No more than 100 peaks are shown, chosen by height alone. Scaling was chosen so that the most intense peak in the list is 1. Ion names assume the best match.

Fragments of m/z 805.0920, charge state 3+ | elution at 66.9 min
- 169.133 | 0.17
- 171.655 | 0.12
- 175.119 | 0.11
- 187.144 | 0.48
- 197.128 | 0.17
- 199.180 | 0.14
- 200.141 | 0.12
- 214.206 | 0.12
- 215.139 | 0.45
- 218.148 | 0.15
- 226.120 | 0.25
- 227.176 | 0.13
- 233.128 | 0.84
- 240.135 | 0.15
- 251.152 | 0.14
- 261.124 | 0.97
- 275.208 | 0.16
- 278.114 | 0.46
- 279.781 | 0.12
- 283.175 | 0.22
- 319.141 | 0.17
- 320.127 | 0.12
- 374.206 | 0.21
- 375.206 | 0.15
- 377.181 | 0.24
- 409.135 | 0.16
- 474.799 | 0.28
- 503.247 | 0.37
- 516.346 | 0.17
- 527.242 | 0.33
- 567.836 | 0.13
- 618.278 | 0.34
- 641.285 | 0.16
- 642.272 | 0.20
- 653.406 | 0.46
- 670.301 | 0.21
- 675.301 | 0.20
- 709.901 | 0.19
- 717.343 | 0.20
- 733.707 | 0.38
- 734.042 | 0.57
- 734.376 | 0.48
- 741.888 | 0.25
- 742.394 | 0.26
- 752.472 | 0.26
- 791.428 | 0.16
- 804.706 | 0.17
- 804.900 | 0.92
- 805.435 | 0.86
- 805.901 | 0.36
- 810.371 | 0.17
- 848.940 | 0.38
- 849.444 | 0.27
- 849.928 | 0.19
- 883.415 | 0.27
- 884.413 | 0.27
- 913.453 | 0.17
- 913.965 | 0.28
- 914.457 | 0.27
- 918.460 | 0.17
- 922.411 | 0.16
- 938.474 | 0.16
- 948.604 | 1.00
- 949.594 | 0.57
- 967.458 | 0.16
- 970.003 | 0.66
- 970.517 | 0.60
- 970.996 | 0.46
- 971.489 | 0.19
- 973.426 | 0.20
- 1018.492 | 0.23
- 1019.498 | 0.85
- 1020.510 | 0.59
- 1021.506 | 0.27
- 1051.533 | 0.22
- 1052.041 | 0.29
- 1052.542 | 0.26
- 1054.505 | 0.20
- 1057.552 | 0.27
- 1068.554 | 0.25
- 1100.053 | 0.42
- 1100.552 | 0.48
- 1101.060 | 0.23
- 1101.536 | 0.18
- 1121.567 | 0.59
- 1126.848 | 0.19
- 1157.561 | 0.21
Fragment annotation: y2 (275.208), y4 (516.346), y5 (653.406), y6 (752.472), y8 (948.604), y8^2 (474.799), y9^2 (567.836), y13^2 (741.888), y14^2 (791.428), y15^2 (848.940), y16^2 (913.453), y17^2 (970.003), y18^2 (1051.533), y19^2 (1100.053), y19^3 (733.707), b2 (215.139), b9 (1018.492), b2-H2O (197.128), a2 (187.144), PYL internal (374.206), PYLE internal (503.247), PYLEDV internal (717.343), y19^3 iso1 (734.042), y19^3 iso2 (734.376), y13^2 iso1 (742.394), y15^2 iso1 (849.444), y18^2 iso1 (1052.041), y18^2 iso2 (1052.542), y19^2 iso1 (1100.552), y19^2 iso2 (1101.060)
Peptide call: LTPYLEDVSGGM[Oxidation]WPVVHIQKK - high
Mods: oxidation on M12 | Elemental formula: C111H173N27O31S | Monoisotopic mass: 2412.2512 Da | Precursor mass error: +1.2 ppm | Bond coverage: 14 of 20 | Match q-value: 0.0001 | Species: Mus musculus | Order taken from the database: L1-T2, G10-M12, P14-V15, I18-Q19

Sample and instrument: Organism of origin: Mus musculus. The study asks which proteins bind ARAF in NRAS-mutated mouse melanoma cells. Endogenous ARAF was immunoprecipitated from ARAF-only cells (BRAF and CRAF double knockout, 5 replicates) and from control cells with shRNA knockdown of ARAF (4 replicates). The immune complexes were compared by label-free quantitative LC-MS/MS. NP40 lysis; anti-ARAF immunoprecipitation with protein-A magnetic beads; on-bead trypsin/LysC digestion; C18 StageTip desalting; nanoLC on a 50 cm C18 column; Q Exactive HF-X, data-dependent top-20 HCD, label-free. Recorded for this sample: strain: NRAS-mutated mouse melanoma cells; material: cultured melanoma cells; medium: HAM F-12 with 10% fetal bovine serum; extract: anti-ARAF immunoprecipitation, on-bead tryptic digest. The protease used was trypsin. MS2 spectra: HCD, acquired on Q Exactive HF-X.